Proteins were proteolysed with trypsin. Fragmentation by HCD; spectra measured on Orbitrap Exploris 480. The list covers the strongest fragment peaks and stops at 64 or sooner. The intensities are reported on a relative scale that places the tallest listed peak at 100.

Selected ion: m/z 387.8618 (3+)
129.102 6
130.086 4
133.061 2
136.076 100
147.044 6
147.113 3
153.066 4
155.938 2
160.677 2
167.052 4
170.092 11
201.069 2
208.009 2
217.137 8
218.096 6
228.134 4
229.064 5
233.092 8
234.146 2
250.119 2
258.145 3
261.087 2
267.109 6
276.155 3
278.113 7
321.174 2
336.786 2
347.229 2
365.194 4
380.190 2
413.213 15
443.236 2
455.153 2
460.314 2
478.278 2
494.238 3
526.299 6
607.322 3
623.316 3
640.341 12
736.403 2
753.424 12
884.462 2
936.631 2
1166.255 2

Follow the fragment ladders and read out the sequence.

The precursor ion (m/z 387.8618, charge 3+) has a neutral mass of 1160.564 Da.

y ions: C-terminus first, starting mass water plus a proton (19.018):
y1 147.113: +128.095 = K
y2 276.155: +129.042 = E
y3 413.213: +137.058 = H
y4 526.299: +113.086 = L/I
y5 640.341: +114.042 = N
y6 753.424: +113.083 = L/I
y7 884.462: +131.038 = M
Difference between MH+ and the last y ion: 277.11 = a gap that fits N + Y (order open)

Together the steps give [gap 277.11]MLNLHEK, with each open stretch written as its mass. I and L are not distinguished.

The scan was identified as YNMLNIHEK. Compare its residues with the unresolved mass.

277.11 Da is YN, whose residues add up to 277.106.
The whole peptide comes to 1160.565 Da, against 1160.564 measured.

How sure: 99%
Fragment assignments:
  129.102 y1-H2O
  130.086 y1-NH3
  136.076 imm. Y
  147.113 y1
  228.134 int(LN)
  250.119 a2
  258.145 y2-H2O
  261.087 b2-NH3
  267.109 int(HE)
  276.155 y2
  278.113 b2
  365.194 int(NIH)
  380.190 int(IHE)
  413.213 y3
  478.278 int(LNIH)
  494.238 int(NIHE)
  526.299 y4
  623.316 y5-NH3
  640.341 y5
  736.403 y6-NH3
  753.424 y6
  884.462 y7